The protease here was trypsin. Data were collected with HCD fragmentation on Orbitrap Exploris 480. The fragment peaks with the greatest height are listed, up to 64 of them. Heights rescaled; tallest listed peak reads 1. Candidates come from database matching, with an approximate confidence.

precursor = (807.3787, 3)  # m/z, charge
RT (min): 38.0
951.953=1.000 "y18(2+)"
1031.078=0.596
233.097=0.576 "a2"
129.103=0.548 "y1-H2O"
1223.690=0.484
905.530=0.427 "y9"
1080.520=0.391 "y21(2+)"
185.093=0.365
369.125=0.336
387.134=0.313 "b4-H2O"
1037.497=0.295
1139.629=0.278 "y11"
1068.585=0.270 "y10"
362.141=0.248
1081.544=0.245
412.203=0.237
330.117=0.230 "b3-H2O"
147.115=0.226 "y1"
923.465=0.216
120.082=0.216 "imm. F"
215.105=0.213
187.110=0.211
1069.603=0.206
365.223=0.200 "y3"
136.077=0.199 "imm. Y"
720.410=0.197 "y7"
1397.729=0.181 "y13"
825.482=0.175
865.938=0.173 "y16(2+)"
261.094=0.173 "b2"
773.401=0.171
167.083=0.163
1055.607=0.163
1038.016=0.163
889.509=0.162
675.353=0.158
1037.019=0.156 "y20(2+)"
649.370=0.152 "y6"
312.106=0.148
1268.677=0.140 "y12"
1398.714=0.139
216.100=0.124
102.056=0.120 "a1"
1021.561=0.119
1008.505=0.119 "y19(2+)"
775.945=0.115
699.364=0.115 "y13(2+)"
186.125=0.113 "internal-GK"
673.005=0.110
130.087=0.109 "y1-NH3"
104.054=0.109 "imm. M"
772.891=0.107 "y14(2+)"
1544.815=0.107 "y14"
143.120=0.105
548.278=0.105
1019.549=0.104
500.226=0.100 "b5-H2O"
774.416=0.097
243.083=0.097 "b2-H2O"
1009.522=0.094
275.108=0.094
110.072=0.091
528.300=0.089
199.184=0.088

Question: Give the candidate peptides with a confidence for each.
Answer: EMSGLGDDAFEEAYGKAGNIFAK
Chance of being right: 0.99

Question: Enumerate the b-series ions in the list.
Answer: b2.

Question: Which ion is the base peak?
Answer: mz=951.953; ion=y18(2+); description=the last 18 residues (GDDAFEEAYGKAGNIFAK), charge 2+